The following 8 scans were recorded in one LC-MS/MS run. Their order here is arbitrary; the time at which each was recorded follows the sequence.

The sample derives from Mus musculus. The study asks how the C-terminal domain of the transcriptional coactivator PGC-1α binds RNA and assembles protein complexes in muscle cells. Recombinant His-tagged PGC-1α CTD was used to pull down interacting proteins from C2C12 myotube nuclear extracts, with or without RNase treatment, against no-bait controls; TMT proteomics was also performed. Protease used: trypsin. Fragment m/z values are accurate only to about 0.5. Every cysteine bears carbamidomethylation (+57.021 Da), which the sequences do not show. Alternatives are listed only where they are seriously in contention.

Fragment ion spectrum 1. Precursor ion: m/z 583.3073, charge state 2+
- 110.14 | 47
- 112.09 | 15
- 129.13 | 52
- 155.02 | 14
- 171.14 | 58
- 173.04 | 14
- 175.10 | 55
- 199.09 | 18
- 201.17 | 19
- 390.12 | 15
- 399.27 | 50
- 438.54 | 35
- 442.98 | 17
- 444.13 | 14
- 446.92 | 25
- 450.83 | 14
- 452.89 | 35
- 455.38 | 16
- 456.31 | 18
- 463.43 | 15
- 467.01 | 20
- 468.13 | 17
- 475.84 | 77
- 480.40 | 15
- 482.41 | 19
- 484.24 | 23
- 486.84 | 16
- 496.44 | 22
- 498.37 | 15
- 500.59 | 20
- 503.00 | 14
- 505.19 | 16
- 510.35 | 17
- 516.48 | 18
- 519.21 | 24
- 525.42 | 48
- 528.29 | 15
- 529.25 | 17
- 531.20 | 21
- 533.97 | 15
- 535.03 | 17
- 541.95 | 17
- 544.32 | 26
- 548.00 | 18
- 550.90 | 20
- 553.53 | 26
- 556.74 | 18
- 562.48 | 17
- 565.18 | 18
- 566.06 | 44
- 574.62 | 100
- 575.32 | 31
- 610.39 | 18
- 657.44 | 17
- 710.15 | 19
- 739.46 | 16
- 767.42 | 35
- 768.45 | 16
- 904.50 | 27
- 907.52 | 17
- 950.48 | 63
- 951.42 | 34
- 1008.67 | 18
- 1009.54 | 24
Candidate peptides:
* VVGPREEHSR [99%]
Ion assignments: {"imm H": 110.14, "a2": 171.14, "y1": 175.10, "b2": 199.09, "y3": 399.27, "b8²⁺": 452.89, "y8²⁺": 484.24, "y4-H2O": 510.35, "y4": 528.29, "y9²⁺": 533.97, "parent-H2O²⁺": 574.62, "y5": 657.44, "b7": 767.42, "b7+i": 768.45, "b8": 904.50}
Elution time: 14.7 minutes

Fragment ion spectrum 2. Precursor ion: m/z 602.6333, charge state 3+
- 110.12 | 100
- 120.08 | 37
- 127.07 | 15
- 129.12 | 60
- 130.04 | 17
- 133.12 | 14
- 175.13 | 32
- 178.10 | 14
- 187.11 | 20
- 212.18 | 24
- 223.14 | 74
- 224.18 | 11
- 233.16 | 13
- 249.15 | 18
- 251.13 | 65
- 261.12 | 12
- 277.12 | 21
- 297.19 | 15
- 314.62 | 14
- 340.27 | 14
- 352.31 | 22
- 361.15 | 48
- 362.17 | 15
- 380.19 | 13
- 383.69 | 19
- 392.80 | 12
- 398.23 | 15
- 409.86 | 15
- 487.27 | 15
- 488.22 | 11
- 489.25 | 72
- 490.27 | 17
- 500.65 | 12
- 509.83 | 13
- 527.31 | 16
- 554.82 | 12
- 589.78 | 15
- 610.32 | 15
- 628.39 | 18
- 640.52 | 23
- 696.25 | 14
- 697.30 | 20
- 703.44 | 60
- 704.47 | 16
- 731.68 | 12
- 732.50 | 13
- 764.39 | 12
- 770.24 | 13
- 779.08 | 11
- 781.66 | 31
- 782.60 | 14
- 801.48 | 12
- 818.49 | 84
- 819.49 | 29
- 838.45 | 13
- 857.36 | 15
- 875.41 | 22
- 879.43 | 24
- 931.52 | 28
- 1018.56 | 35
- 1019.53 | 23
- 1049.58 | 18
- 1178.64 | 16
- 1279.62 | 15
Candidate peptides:
* HLFETCSLDTLKGER [99%]
Ion assignments: {"imm H": 110.12, "imm F": 120.08, "y1": 175.13, "a2": 223.14, "b2-H2O": 233.16, "b2": 251.13, "b5²⁺": 314.62, "y9³⁺": 340.27, "y6²⁺": 352.31, "y3": 361.15, "y3+i": 362.17, "b3-H2O": 380.19, "b3": 398.23, "y7²⁺": 409.86, "y4": 489.25, "y4+i": 490.27, "y9²⁺": 509.83, "b4": 527.31, "y10²⁺": 589.78, "b5-H2O": 610.32, "b5": 628.39, "y11²⁺": 640.52, "y6": 703.44, "y6+i": 704.47, "y7": 818.49, "y7+i": 819.49, "b7-H2O": 857.36, "b7": 875.41, "y8": 931.52, "y9": 1018.56, "y9+i": 1019.53, "y10": 1178.64, "y11": 1279.62}
Elution time: 47.9 minutes

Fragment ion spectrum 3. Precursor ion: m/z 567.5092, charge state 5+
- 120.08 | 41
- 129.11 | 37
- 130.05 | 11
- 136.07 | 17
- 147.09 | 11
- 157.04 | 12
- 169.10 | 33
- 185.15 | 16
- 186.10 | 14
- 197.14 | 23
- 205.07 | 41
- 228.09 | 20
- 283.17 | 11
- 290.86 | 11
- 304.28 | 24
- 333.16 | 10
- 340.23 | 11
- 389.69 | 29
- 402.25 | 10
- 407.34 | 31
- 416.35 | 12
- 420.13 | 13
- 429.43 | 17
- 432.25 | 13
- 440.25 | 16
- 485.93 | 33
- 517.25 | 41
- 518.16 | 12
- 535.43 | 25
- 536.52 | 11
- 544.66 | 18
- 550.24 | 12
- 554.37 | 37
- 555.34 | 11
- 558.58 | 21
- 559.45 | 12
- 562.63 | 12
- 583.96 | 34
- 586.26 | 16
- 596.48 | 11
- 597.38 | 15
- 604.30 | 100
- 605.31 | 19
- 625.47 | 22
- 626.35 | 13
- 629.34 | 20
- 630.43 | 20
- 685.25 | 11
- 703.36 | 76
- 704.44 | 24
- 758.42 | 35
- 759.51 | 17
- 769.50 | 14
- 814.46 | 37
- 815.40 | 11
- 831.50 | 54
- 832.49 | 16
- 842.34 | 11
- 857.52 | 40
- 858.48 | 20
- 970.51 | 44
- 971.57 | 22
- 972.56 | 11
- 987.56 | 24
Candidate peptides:
* IRAVNASGPGKPSDTSEPVLVEARPGTK [99%]
Ion assignments: {"y1-H2O": 129.11, "y1": 147.09, "y4": 402.25, "y8²⁺": 429.43, "b4": 440.25, "y9²⁺": 485.93, "y10²⁺": 535.43, "b5": 554.37, "b5+i": 555.34, "y11²⁺": 583.96, "a6": 597.38, "b6": 625.47, "y6": 629.34, "y7": 758.42, "y7+i": 759.51, "b8": 769.50, "y8": 857.52, "y8+i": 858.48, "y9": 970.51, "y9+i": 971.57}
Elution time: 39.2 minutes

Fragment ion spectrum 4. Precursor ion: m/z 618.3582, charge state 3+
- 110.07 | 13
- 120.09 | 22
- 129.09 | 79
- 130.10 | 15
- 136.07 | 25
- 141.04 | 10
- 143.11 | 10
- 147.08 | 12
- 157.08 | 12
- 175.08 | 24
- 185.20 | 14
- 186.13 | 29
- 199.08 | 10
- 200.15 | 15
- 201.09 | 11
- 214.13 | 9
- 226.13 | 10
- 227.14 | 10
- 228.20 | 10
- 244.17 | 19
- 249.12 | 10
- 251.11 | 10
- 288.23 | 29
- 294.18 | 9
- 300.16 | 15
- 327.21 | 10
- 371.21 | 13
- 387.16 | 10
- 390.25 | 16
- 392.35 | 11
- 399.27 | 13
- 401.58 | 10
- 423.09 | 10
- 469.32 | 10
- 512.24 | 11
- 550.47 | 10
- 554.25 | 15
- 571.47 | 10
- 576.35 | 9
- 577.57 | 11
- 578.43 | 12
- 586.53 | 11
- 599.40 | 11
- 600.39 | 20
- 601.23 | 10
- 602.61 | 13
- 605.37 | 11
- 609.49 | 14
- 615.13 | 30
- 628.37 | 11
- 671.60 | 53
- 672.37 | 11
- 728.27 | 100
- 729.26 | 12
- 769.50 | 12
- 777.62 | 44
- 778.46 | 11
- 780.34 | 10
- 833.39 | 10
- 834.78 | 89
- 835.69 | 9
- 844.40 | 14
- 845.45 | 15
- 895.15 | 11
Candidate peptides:
* GKNVILSSAAERPLEIR [99%]
Ion assignments: {"y1-H2O": 157.08, "y1": 175.08, "b2": 186.13, "y2": 288.23, "b3": 300.16, "a4": 371.21, "b4": 399.27, "b5 or y4-H2O": 512.24, "y10²⁺": 571.47, "y11²⁺": 615.13, "y12²⁺": 671.60, "y13²⁺": 728.27, "y14²⁺": 777.62, "y15²⁺": 834.78}
Elution time: 49.8 minutes

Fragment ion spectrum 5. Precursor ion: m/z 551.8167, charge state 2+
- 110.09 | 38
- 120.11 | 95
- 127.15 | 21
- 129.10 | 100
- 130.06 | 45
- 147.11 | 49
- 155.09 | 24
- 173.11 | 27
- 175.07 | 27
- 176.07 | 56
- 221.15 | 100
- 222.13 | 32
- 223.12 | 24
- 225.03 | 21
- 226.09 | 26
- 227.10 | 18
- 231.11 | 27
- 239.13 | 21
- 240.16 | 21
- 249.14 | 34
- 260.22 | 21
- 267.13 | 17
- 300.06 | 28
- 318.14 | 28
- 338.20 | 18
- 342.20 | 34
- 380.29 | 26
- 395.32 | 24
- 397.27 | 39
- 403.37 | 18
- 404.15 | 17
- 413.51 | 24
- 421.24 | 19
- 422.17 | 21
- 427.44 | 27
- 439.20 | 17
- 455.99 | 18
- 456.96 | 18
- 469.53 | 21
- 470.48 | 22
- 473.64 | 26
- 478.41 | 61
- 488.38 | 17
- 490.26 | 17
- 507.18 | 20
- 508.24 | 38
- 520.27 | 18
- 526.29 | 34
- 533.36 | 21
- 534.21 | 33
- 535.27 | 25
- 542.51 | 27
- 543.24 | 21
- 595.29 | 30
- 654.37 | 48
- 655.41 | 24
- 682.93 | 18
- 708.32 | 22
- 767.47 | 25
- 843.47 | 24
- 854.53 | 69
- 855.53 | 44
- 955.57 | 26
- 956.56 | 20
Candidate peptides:
* FTSLKEHIK [99%]
Ion assignments: {"imm H": 110.09, "y1-H2O": 129.10, "y1": 147.11, "a2": 221.15, "b2-H2O": 231.11, "b2": 249.14, "y2": 260.22, "b3-H2O": 318.14, "y3": 397.27, "a4": 421.24, "y8²⁺": 478.41, "y4": 526.29, "y5": 654.37, "y5+i": 655.41, "y6": 767.47, "b7": 843.47, "y7": 854.53, "y7+i": 855.53, "y8": 955.57}
Elution time: 26.7 minutes

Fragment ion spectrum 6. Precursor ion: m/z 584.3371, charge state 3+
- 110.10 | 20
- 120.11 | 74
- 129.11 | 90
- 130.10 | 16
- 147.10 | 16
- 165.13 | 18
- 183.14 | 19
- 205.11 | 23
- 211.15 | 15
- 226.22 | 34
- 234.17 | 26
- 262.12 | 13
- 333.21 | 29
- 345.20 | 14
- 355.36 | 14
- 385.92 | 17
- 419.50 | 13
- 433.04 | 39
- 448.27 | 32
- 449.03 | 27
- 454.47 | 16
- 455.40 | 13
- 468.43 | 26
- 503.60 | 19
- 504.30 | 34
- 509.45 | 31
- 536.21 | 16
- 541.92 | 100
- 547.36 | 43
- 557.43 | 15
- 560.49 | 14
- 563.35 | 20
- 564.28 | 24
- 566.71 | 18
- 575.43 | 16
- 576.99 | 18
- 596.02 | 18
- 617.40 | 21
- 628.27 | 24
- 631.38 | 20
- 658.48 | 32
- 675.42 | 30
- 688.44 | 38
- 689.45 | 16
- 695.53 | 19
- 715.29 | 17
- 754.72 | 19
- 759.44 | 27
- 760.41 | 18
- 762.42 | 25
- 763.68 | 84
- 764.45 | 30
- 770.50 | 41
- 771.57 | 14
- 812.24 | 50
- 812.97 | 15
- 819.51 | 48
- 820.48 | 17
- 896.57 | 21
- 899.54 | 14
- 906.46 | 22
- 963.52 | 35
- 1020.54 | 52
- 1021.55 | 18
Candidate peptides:
* KPPIYKQHAALAAQSK [99%]
Ion assignments: {"imm H": 110.10, "y1-H2O": 129.11, "y1": 147.10, "b2": 226.22, "y2": 234.17, "y5": 504.30, "y14³⁺": 509.45, "y15³⁺": 541.92, "y11²⁺": 576.99, "y6": 617.40, "y12²⁺": 658.48, "y7": 688.44, "y7+i": 689.45, "b13²⁺": 695.53, "y8 or b14²⁺": 759.44, "y14²⁺": 763.68, "y15²⁺": 812.24, "y9": 896.57}
Elution time: 22.8 minutes

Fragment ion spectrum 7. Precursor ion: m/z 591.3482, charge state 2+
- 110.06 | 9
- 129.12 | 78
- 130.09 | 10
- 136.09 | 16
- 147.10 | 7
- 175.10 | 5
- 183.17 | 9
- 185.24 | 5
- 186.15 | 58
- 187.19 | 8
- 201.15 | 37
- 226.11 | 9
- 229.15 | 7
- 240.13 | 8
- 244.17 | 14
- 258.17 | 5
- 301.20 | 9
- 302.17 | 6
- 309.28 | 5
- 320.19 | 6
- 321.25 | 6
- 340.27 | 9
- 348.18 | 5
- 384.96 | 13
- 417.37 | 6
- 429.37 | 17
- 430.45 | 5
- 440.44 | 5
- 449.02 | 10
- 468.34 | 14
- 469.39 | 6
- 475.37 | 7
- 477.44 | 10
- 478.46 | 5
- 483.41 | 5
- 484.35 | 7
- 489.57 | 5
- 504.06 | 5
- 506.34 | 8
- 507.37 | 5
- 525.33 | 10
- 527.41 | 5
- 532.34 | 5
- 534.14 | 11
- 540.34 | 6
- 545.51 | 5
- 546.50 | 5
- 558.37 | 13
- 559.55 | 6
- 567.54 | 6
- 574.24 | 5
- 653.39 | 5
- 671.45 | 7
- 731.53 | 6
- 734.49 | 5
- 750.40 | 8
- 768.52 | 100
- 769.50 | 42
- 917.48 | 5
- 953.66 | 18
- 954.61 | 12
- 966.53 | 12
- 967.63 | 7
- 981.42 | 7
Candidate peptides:
* DIGKPIEKGPK [99%]
Ion assignments: {"y1-H2O": 129.12, "y1": 147.10, "a2": 201.15, "y2-H2O": 226.11, "b2": 229.15, "y2": 244.17, "a3": 258.17, "y3": 301.20, "y7²⁺": 384.96, "y4": 429.37, "y4+i": 430.45, "y8²⁺": 449.02, "y9-H2O²⁺": 468.34, "y9²⁺": 477.44, "y10²⁺": 534.14, "y5-H2O": 540.34, "y5": 558.37, "y5+i": 559.55, "y6-H2O": 653.39, "y6": 671.45, "y7-H2O": 750.40, "y7": 768.52, "y7+i": 769.50, "y9": 953.66, "y9+i": 954.61}
Elution time: 22.3 minutes

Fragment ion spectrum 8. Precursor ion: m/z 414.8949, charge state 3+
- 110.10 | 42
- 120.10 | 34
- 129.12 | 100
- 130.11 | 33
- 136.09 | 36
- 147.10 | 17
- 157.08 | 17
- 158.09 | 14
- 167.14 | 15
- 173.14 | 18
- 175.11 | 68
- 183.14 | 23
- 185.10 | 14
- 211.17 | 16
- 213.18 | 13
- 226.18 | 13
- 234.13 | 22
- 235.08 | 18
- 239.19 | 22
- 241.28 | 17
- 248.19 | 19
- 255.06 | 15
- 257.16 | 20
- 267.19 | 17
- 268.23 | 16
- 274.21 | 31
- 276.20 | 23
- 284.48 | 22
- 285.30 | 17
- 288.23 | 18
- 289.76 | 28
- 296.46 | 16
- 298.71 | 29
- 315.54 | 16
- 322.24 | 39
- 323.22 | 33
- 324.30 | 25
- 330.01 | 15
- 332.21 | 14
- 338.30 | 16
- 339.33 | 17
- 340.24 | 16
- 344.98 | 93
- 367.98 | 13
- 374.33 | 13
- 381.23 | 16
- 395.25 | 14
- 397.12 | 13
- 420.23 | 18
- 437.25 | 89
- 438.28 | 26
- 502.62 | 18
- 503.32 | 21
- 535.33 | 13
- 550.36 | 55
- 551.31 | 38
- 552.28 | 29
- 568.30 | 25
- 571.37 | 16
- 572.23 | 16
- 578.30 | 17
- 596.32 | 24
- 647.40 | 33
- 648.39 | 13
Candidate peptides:
* THRNSPLYVR [99%]
Ion assignments: {"imm H": 110.10, "b2²⁺": 120.10, "imm Y": 136.09, "y1-H2O": 157.08, "y1": 175.11, "a2": 211.17, "b2": 239.19, "y2-NH3": 257.16, "y2": 274.21, "b5²⁺": 298.71, "y6²⁺": 367.98, "b3": 395.25, "y3-NH3": 420.23, "y3": 437.25, "y3+i": 438.28, "y4": 550.36, "y9²⁺": 571.37, "b5": 596.32, "y5": 647.40, "y5+i": 648.39}
Elution time: 24.2 minutes